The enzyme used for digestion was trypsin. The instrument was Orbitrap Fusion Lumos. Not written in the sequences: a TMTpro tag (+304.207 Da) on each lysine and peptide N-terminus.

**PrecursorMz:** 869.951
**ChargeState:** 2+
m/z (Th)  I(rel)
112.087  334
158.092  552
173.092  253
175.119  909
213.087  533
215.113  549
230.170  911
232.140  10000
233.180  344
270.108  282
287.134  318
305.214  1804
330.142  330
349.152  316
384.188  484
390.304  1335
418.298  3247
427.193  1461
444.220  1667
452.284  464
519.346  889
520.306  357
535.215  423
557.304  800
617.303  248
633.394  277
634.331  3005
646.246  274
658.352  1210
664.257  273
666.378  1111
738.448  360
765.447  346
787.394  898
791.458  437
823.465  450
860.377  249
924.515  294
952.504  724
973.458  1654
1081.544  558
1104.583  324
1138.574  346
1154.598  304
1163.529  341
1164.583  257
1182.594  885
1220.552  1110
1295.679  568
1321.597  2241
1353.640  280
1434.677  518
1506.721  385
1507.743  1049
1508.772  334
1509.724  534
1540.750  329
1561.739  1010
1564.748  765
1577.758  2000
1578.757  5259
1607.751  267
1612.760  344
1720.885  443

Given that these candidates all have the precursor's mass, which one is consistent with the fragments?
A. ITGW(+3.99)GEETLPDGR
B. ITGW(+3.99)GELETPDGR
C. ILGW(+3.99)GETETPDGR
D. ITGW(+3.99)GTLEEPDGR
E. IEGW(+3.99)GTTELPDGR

It is A, ITGW(+3.99)GEETLPDGR. For the b and y ions, the match counts are 17 for A, 14 for B, 7 for C, 13 for D and 11 for E.

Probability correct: 90%
Ion assignments: 112.087: immonium R-NH3 | 158.092: y1-NH3 | 175.119: y1 | 213.087: int. PD | 215.113: y2-NH3 | 232.140: y2 | 270.108: int. PDG | 305.214: whole tag | 330.142: y3-NH3 | 349.152: int. TGW(+3.99) | 390.304: a1 | 418.298: b1 | 427.193: y4-NH3 | 444.220: y4 | 519.346: b2 | 557.304: y5 | 658.352: y6 | 787.394: y7 | 823.465: b5 | 924.515: a6 | 952.504: b6 | 973.458: y9 | 1081.544: b7 | 1154.598: a8 | 1163.529: y10 | 1164.583: b8-H2O | 1182.594: b8 | 1220.552: y11 | 1295.679: b9 | 1321.597: y12